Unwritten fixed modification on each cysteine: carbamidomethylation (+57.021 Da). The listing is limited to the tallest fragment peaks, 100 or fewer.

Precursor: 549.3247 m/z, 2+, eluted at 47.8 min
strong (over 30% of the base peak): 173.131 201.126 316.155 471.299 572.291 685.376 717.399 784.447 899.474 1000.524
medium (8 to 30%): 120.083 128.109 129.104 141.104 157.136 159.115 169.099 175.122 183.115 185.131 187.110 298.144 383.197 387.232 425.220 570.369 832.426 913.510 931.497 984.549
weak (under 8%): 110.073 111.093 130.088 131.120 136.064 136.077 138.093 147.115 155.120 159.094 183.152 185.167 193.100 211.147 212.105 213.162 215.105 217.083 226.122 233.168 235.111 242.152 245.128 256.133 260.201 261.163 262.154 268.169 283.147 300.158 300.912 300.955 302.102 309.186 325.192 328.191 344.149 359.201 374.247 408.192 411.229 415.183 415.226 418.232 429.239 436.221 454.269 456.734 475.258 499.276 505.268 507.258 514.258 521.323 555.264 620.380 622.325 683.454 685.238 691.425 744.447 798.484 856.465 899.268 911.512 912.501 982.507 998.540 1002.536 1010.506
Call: IADDLVPNIK
Confidence in the match: 0.99
PTMs: none
Error: +20.0 ppm
Backbone bonds with an ion: 9 of 9
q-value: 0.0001
Measured neutral mass: 1096.635 Da
Peak assignments:
* 471.30 = y4
* 157.14 = a2
* 185.13 = b2
* 913.51 = y8
* 984.55 = y9
* 570.37 = y5
* 129.10 = y1-H2O
* 147.12 = y1
* 798.48 = y7
* 683.45 = y6
* 300.16 = b3
* 260.20 = y2
* 454.27 = y4-NH3
* 130.09 = y1-NH3
* 374.25 = y3
Probable second peptide in the scan: VTDVLFYSR, charge 2, m/z 550.30; its peaks: y1 175.12, b2 201.13, y2 262.15, b3 316.16, b4 415.23, y3 425.22, y4 572.29, y5 685.38, y6 784.45, y7 899.47, y8 1000.52

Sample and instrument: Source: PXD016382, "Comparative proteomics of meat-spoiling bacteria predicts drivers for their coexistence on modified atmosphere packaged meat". Sample conditions: material: bacterial cells; medium: meat simulation medium; time: exponential growth phase. Digestion of the proteins employed trypsin. The instrument was Q Exactive HF-X, and the fragmentation method was HCD.